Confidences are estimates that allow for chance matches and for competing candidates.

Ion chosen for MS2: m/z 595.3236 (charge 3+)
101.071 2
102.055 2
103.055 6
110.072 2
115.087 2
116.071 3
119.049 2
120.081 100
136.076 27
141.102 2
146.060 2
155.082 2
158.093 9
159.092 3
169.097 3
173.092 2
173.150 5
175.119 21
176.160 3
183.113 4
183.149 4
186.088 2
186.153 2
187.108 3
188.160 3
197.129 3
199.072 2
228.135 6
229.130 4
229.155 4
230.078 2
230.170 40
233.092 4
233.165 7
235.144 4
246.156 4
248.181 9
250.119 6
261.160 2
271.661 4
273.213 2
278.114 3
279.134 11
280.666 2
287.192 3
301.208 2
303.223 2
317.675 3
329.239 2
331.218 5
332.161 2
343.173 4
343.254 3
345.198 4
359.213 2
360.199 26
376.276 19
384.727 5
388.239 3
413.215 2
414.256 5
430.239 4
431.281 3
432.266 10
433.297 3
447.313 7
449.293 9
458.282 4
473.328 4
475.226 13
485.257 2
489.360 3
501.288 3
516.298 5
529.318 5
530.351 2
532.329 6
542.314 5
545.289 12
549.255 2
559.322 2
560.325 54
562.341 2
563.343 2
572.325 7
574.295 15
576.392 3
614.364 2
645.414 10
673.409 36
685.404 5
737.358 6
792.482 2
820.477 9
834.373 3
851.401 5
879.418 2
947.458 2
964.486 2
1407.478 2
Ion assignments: y1 +R (175.119), y2 +A (246.156), y3 +N (360.199), y4 +D (475.226), y5 +V (574.295), y6 +Y (737.358), y7 +N (851.401), y8 +I (964.486), y12+++ (485.257), b1 +(tmt)-T (331.218), b2 +T (432.266), b3 +Q (560.325), b4 +L (673.409), b5 +F (820.477), y1-NH3 (158.093), y2-NH3 (229.130), y3-NH3 (343.173), y5-NH3++ (279.134), y7-NH3 (834.373), y8-NH3 (947.458), b2-H2O (414.256), b3-H2O (542.314), a1 (303.223), a3 (532.329), a4 (645.414), a5 (792.482), internal NA (186.088), internal IN (228.135), internal DN (230.078), internal LF-CO (233.165), internal NY-CO (250.119), internal LF (261.160), internal NY (278.114), imm Q (101.071), imm F (120.081), imm Y (136.076), tag ion (230.170)
Interpretation: (tmt)-TTQLFINYVDNAR
Match probability: 0.99
Mods: a TMT 6/10/11-plex tag on the N-terminus
Monoisotopic mass: 1782.9467 Da
Precursor error: +1.2 ppm
Bond coverage: 12 of 12
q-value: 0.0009
Neutral mass: 1782.949 Da
Order taken from the database: none

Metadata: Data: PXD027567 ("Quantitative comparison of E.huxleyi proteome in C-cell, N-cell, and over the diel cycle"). The sample was sourced from Emiliania huxleyi. Proteins were digested with trypsin. MS/MS on Q Exactive HF, fragmentation by HCD.